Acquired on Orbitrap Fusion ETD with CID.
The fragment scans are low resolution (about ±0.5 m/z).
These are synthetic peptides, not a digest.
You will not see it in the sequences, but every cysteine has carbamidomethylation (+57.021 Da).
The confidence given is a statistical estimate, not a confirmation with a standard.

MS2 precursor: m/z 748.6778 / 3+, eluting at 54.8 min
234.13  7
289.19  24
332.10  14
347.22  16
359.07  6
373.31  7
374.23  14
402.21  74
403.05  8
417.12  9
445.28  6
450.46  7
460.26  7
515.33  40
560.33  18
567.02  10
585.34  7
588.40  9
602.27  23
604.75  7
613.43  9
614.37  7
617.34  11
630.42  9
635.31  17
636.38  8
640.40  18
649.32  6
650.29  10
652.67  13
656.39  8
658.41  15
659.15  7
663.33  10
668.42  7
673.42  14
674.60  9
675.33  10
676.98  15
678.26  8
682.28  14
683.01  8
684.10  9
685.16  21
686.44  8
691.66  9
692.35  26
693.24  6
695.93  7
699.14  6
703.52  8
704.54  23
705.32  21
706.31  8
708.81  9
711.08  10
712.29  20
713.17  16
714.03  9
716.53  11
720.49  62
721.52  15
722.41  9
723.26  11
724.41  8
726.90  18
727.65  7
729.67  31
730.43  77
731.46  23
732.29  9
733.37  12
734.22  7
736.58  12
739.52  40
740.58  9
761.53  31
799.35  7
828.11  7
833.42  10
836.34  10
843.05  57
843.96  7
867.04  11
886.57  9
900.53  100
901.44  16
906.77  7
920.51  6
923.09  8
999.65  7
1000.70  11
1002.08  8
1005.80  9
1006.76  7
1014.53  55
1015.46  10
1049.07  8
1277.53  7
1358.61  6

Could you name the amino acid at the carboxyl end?
That is lysine (K).

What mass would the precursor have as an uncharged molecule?
2243.012 Da, calculated as (m/z − 1.00728) × 3.

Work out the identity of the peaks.
650.29: y6 | 886.57: y8 | 567.02: y10++ | 640.40: y11++ | 761.53: y13++ | 843.05: y14++ | 900.53: y15++ | 1014.53: y17++ | 676.98: y17+++ | 332.10: b3 | 445.28: b4 | 560.33: b5 | 723.26: b6 | 836.34: b7 | 630.42: b10++ | 1358.61: b11 | 833.42: b14++ | 695.93: y12-H2O++ | 739.52: b12-H2O++

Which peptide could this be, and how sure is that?
1. DTDLDYLEM[Oxidation]FVHVAEVM[Oxidation]GK - near certain

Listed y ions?
y6, y8, y10, y11, y13, y14, y15 and y17.

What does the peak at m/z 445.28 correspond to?
The peak at m/z 445.28 comes from b4, that is, the first 4 residues (DTDL), charge 1+.